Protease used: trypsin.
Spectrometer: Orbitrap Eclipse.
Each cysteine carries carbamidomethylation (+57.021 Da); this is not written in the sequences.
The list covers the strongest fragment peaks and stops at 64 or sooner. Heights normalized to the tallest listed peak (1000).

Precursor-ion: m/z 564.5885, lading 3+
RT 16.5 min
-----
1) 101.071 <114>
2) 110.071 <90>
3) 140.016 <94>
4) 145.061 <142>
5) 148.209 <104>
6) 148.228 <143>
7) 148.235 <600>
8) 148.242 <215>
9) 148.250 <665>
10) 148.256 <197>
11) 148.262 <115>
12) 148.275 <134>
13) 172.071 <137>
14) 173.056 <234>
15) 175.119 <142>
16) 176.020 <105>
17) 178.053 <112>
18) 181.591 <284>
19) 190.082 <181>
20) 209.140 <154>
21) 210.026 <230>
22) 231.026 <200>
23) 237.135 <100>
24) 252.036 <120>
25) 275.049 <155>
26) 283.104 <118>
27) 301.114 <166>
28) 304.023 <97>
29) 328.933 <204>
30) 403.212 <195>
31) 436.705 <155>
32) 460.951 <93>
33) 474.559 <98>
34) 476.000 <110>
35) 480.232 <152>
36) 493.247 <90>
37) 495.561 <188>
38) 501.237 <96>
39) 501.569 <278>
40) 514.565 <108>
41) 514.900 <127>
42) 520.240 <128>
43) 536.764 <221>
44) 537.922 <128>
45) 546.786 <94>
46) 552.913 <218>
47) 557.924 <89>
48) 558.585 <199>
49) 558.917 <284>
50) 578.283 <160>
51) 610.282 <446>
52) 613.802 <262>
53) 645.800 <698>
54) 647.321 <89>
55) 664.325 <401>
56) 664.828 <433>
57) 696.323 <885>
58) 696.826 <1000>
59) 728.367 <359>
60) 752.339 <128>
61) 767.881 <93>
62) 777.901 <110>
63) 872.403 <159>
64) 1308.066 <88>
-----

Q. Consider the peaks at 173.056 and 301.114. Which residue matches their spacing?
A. They sit 128.058 apart, and that matches glutamine (Q) (residue mass 128.059).

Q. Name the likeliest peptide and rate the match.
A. DGQTAM(+15.99)SIHVM(+15.99)QGER, 99%

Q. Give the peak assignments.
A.
m/z 696.826: y12^2+i
m/z 696.323: y12^2
m/z 645.800: y11^2
m/z 610.282: y10^2
m/z 664.828: y12-CH4SO^2+i
m/z 664.325: y12-CH4SO^2
m/z 558.917: parent-NH3^3
m/z 613.802: y11-CH4SO^2
m/z 173.056: b2
m/z 536.764: y9^2
m/z 558.585: parent-H2O^3
m/z 301.114: b3
m/z 578.283: y10-CH4SO^2
m/z 872.403: y7
m/z 436.705: y7^2
m/z 145.061: a2
m/z 175.119: y1
m/z 283.104: b3-H2O
m/z 101.071: Q immonium
m/z 110.071: H immonium
m/z 493.247: y8^2

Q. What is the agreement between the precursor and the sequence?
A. From the calculated m/z, 564.5874, an error of +2.0 ppm follows.

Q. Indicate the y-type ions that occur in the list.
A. y1, y7, y8, y9, y10, y11 and y12.